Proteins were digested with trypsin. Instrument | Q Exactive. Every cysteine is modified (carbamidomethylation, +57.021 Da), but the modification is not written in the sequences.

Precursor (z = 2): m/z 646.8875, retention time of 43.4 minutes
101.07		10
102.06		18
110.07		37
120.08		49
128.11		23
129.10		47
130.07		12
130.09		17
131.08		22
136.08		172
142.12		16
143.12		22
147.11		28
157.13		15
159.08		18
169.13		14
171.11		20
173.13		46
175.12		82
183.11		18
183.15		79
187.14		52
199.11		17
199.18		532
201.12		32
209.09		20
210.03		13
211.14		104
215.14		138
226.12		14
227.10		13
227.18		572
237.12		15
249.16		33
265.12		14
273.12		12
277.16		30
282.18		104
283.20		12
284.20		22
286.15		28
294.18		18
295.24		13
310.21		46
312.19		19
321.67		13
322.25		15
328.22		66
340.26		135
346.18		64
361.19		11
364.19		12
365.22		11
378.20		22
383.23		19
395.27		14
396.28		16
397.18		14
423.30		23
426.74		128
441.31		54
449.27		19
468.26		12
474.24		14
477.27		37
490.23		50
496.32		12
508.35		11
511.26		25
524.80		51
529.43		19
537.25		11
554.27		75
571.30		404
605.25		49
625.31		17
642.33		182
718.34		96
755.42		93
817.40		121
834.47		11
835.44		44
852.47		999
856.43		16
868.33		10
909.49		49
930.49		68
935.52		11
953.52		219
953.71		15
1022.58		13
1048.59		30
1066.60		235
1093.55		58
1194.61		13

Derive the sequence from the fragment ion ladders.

The precursor appears at m/z 646.8875 with charge 2+; its neutral mass is 1291.760 Da.

Series: y; read from: C-terminus; start: water plus a proton (19.018):
y1 175.12: +156.10 = R
y? 474.24: +299.12 = unidentified residues
y? 571.30: +97.06 = P
y? 642.33: +71.03 = A
y? 755.42: +113.09 = L/I
y? 852.47: +97.05 = P
y? 953.52: +101.05 = T
y? 1066.60: +113.08 = L/I
The gap from the last y ion to the whole peptide (MH+) is 226.17, which corresponds to a gap consistent with L/I + L/I

The b-ion series, read from the N-terminus, with a start of 1.007 (one proton):
b2 227.18: +226.17 = a gap consistent with L/I + L/I
b3 340.26: +113.08 = L/I
b4 441.31: +101.05 = T

What the steps support is [226.17 Da]LTPLAP[299.12 Da]R; they leave the rest open. Mass does not tell L from I, so L stands for either.

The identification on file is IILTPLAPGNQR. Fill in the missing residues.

II weighs 226.168, for the gap of 226.17.
GNQ weighs 299.123, for the gap of 299.12.
Whole peptide: calculated 1291.761 Da, measured 1291.760.

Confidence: 99%
Fragment assignments:
m/z 101.07: imm(Q)
m/z 171.11: int. TP-CO
m/z 175.12: y1
m/z 183.15: int. PL-CO
m/z 187.14: int. LT-CO
m/z 199.11: int. TP
m/z 199.18: a2
m/z 211.14: int. PL
m/z 215.14: int. LT
m/z 226.12: int. APG
m/z 227.18: b2
m/z 282.18: int. PLA
m/z 286.15: y2-NH3
m/z 294.18: int. LTP-H2O
m/z 310.21: int. ILT-H2O
m/z 312.19: int. LTP
m/z 321.67: y6(2+)
m/z 322.25: b3-H2O
m/z 328.22: int. ILT
m/z 340.26: b3
m/z 383.23: int. TPLA
m/z 397.18: int. PGNQ
m/z 423.30: b4-H2O
m/z 426.74: y8(2+)
m/z 441.31: b4
m/z 468.26: y9-H2O(2+)
m/z 474.24: y4
m/z 477.27: y9(2+)
m/z 524.80: y10-H2O(2+)
m/z 554.27: y5-NH3
m/z 571.30: y5
m/z 625.31: y6-NH3
m/z 642.33: y6
m/z 755.42: y7
m/z 835.44: y8-NH3
m/z 852.47: y8
m/z 935.52: y9-H2O
m/z 953.52: y9
m/z 1048.59: y10-H2O
m/z 1066.60: y10